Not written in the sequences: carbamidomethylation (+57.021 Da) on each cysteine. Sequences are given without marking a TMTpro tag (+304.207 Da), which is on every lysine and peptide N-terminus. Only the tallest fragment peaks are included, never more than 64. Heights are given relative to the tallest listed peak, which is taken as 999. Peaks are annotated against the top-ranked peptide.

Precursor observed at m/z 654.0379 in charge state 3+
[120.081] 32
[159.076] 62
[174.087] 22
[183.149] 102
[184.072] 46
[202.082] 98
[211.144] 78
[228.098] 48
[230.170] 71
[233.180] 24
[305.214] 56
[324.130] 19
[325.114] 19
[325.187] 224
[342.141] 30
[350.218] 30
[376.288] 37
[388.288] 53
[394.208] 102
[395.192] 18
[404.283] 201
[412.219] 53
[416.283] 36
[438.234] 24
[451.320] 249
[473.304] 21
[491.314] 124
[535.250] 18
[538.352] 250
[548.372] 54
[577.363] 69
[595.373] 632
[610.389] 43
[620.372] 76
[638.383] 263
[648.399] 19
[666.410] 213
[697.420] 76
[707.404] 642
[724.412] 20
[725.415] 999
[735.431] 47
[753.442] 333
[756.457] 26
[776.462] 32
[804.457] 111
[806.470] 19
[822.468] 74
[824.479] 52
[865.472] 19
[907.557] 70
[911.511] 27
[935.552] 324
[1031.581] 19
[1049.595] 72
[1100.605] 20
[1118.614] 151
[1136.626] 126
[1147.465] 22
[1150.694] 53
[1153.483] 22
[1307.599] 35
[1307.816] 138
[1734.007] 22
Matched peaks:
120.081 Imm-F
159.076 internal-SA
174.087 internal-NS-CO
183.149 internal-PL-CO
184.072 internal-NS-H2O
202.082 internal-NS
211.144 internal-PL
305.214 tag ion
325.187 internal-PLN
376.288 a1
404.283 b1
412.219 internal-SPLN
451.320 y1
473.304 b2-H2O
491.314 b2
538.352 y2
577.363 y3-H2O
595.373 y3
610.389 a3
620.372 b3-H2O
638.383 b3
648.399 y4-H2O
666.410 y4
697.420 a4
707.404 b4-H2O
725.415 b4
735.431 y5-H2O
753.442 y5
804.457 b5-H2O
806.470 y6-H2O
822.468 b5
824.479 y6
907.557 a6
911.511 y7
935.552 b6
1031.581 b7-H2O
1049.595 b7
1118.614 b8-H2O
1136.626 b8
ID: VSFSPLNSASAGSK (confidence 99%)
Calculated monoisotopic mass: 1959.0922 Da
Precursor error: -0.2 ppm
Intensity explained: 86%
Cleavages seen: 13 of 13
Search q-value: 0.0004
From protein: LIM domain-binding protein 3-like isoform X1 (LOC103060090, A0A9F5MYT2)
Position in protein: 118-131
Measured neutral mass: 1959.092 Da
Order taken from the database: none

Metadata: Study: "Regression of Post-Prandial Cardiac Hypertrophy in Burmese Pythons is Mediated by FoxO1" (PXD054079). This one is from Python bivittatus. The sample: material: heart ventricle tissue; mixed: pooled feeding timepoints (TMT multiplex). Enzymatic digestion was performed using trypsin. Mass spectrometer used: Q Exactive HF-X. Multiply charged fragments may be listed at their singly charged m/z, since the data were charge-deconvoluted.